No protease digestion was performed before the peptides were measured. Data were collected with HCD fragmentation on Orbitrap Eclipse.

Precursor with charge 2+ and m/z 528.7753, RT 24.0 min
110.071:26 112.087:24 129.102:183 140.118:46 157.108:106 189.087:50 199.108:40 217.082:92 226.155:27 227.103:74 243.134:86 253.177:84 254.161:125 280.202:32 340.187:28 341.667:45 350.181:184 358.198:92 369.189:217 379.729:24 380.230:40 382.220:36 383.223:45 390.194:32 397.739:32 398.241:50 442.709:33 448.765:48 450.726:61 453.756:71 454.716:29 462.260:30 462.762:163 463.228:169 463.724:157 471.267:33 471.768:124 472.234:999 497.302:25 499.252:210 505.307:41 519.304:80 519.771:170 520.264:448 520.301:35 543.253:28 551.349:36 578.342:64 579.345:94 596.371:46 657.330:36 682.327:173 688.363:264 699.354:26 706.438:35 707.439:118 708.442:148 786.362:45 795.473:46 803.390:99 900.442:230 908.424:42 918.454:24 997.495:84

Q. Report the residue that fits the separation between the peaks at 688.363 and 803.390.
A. Gap 115.027: aspartate (D), residue mass 115.027.

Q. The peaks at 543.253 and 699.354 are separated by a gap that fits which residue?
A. Measured gap 156.101 versus residue mass 156.101: a match to arginine (R).

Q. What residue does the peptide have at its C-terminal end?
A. L/I, leucine or isoleucine.

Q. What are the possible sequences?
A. RPDSSRPEL, almost certain

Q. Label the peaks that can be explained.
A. {"112.087": "imm. R-NH3", "199.108": "internal-PE-CO", "227.103": "internal-PE", "243.134": "y2-H2O", "254.161": "b2", "340.187": "y3-H2O", "341.667": "b6-NH3++", "350.181": "b6++", "358.198": "y3", "369.189": "b3", "390.194": "b7-NH3++", "450.726": "y8++", "454.716": "b8-NH3++", "463.228": "b8++", "519.771": "parent-H2O++", "520.264": "parent-NH3++", "543.253": "b5", "682.327": "b6-NH3", "688.363": "y6", "699.354": "b6", "786.362": "y7-NH3", "803.390": "y7", "900.442": "y8", "908.424": "b8-NH3"}